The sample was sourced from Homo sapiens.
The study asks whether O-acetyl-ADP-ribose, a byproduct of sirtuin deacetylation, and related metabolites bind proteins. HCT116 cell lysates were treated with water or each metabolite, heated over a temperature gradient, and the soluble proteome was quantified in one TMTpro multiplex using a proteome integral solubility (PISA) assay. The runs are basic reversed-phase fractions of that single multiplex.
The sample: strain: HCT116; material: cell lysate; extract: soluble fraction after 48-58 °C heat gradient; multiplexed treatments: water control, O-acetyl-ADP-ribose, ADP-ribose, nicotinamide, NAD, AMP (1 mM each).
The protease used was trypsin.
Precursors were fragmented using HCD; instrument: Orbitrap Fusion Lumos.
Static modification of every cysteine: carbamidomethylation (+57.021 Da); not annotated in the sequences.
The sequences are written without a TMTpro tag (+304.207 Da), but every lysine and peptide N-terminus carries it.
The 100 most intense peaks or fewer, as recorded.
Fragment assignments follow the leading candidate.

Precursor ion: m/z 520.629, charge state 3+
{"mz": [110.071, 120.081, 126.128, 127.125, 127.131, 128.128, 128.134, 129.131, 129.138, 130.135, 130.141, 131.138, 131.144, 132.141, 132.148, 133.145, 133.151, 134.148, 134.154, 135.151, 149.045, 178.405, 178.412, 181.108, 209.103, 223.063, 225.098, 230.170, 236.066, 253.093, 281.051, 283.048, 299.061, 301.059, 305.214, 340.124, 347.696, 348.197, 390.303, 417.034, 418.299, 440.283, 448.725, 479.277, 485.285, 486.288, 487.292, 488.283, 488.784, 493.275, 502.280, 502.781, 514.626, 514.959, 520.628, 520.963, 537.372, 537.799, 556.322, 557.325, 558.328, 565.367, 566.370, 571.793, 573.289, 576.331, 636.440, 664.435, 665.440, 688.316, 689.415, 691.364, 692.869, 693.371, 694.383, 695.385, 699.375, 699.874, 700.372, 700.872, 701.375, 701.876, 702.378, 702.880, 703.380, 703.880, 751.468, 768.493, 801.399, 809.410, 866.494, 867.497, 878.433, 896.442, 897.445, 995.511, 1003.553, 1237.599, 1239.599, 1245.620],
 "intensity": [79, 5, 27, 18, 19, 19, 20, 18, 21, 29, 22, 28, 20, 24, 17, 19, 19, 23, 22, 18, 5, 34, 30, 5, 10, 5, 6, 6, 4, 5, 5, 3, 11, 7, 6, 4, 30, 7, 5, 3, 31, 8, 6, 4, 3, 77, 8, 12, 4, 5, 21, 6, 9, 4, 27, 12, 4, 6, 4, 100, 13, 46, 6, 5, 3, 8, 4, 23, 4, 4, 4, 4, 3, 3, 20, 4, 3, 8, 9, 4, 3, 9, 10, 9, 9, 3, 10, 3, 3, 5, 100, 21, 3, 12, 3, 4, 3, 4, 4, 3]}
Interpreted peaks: y3+ at 664.435, y4+ at 751.468, y5+ at 866.494, b3+ at 694.383, b4+ at 809.410, b5+ at 896.442, b7++ at 693.371, b5-H2O+ at 878.433, p-H2O+++ at 514.626, cleaved tag at 305.214, reporter ion at 126.128, reporter ion at 127.125, reporter ion at 127.131, reporter ion at 128.128, reporter ion at 128.134, reporter ion at 129.131, reporter ion at 129.138, reporter ion at 130.135, reporter ion at 130.141, reporter ion at 131.138, reporter ion at 131.144, reporter ion at 132.141, reporter ion at 132.148, reporter ion at 133.145, reporter ion at 133.151, reporter ion at 134.148, reporter ion at 134.154, reporter ion at 135.151, p-H2O+++ iso1 at 514.959, y3+ iso1 at 665.440, b3+ iso1 at 695.385, y5+ iso1 at 867.497, b5+ iso1 at 897.445
Sequence: M(ox)IEDSGKR
Certainty: medium